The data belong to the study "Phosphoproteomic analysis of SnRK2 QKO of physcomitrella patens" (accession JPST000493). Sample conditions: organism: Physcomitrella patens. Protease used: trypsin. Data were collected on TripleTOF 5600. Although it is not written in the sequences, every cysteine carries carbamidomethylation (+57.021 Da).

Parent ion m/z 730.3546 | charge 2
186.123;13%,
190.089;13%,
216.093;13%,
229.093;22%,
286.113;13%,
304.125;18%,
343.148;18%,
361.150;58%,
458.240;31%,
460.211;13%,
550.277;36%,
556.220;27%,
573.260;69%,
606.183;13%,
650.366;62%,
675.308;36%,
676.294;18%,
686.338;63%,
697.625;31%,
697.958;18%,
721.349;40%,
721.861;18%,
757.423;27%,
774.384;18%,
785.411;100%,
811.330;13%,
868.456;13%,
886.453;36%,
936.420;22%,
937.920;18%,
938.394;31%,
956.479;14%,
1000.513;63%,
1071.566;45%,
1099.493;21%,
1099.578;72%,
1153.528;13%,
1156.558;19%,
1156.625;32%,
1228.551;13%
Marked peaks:
304.125  y(5)
361.150  y(6)
460.211  y(7)
675.308  y(9)
774.384  y(10)
458.240  b(4)
573.260  b(5)
686.338  b(6)
785.411  b(7)
886.453  b(8)
1000.513  b(9)
1099.578  b(10)
229.093  y(4)-18
1099.493  y(13)-18
868.456  b(8)-18
757.423  a(7)
721.349  precursor-18^2
721.861  precursor-17^2
Rank 1: RSVDDLVTNVGGGGGG (90%)
Molecular formula: C58H98N20O24
Mass error: -8.0 ppm
Share of listed intensity explained: 59%
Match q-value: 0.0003
Termini: one end was not made by the enzyme
Residues the ladder does not order: R1-D4